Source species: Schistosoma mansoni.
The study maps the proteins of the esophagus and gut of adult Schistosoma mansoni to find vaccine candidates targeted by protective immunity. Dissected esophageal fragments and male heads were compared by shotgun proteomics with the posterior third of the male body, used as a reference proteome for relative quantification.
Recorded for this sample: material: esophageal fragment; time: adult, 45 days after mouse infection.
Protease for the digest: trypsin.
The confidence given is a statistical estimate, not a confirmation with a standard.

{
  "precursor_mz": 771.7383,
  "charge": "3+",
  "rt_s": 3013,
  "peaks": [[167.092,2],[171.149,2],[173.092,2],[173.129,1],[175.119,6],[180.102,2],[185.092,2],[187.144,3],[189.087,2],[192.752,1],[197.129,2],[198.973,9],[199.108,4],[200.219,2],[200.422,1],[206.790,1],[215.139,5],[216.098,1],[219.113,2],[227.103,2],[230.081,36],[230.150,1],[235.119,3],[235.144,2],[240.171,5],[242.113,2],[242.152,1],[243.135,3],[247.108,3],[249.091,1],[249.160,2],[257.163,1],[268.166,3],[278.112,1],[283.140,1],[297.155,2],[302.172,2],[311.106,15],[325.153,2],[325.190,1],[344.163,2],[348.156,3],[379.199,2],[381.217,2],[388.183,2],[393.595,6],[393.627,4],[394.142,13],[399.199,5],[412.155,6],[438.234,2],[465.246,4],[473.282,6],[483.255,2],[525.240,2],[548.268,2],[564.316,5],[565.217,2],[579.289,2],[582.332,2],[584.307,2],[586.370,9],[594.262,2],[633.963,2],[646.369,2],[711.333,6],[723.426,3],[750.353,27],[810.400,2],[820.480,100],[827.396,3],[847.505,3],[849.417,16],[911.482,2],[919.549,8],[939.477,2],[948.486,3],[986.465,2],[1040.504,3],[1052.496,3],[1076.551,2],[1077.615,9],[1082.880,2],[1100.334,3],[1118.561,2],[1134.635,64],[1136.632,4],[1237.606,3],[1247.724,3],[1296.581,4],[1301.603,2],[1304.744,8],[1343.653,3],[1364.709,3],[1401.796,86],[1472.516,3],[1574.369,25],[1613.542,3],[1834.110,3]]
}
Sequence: YM[Oxidation]TLSTAQPGIGGTVPHLGIQR - 0.99
Mods: oxidation on M2; Formula: C101H165N29O31S; Monoisotopic mass: 2312.1947 Da; Error: -0.7 ppm; Bonds covered: 14 of 21; Measured neutral mass: 2312.193 Da; Stretches of unproven order: Y1-M2, S5-Q8, G13-T14, G19-Q21
Ion assignments:
- y7, 820.480
- y14, 1401.796
- y11, 1134.635
- b2, 311.106
- b3-H2O, 394.142
- y10, 1077.615
- y5, 586.370
- y8, 919.549
- y13, 1304.744
- y1, 175.119
- y4, 473.282
- b3, 412.155
- internal TL, 215.139
- y12, 1247.724
- b3-CH4SO, 348.156
- internal PH, 235.119
- internal PGI, 268.166
- y6, 723.426
- b2-CH4SO, 247.108
- internal TL-CO, 187.144
- internal TLS, 302.172
- internal ST, 189.087
- internal STAQ, 388.183
- internal PHLGIQ, 646.369
- internal PGIGGT, 483.255
- b5-CH4SO, 548.268
- internal AQP, 297.155
- b4, 525.240
- b5-H2O, 594.262
- internal TA, 173.092
- internal VP, 197.129
- internal QPG, 283.140
- internal PGIG, 325.190
- internal IQ, 242.152
- internal GGT, 216.098
- internal M[Oxidation]T, 249.091